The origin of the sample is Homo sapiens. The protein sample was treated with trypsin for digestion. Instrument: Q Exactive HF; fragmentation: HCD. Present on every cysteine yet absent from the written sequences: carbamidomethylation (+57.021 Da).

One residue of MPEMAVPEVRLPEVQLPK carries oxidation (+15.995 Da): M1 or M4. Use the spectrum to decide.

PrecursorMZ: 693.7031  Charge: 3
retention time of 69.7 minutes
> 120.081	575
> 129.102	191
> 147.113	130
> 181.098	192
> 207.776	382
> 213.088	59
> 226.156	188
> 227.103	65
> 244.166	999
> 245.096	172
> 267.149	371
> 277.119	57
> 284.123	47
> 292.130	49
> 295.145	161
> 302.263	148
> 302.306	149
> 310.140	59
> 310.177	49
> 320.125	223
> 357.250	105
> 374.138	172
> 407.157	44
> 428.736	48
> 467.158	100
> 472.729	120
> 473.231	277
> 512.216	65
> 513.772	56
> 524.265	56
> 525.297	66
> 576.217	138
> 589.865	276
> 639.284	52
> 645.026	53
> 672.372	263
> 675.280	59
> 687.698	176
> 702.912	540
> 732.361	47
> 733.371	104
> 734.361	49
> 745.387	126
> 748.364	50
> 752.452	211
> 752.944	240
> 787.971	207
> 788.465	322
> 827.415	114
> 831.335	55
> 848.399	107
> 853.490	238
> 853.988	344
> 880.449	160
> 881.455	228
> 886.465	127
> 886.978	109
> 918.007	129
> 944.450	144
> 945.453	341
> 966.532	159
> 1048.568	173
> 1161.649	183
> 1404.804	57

The modification is on M1: M[Oxidation]PEMAVPEVRLPEVQLPK. Agreement with b2 at 245.096, b3 at 374.138 and y15^2 at 853.490 is found for M1 but not for M4.

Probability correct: 99%
Peak labels:
- y1-H2O, 129.102
- y1, 147.113
- b2-CH4SO, 181.098
- y2-H2O, 226.156
- y2, 244.166
- b2, 245.096
- b3-CH4SO, 310.140
- y3, 357.250
- b3, 374.138
- b5-CH4SO, 512.216
- b5, 576.217
- y10^2, 589.865
- parent-CH4SO^3, 672.372
- b6, 675.280
- parent-H2O^3, 687.698
- y12^2, 702.912
- b13^2, 748.364
- y13^2, 752.452
- y14^2, 787.971
- y15^2, 853.490
- y15^2+i, 853.988
- y16^2, 918.007
- y17^2, 966.532
- y12, 1404.804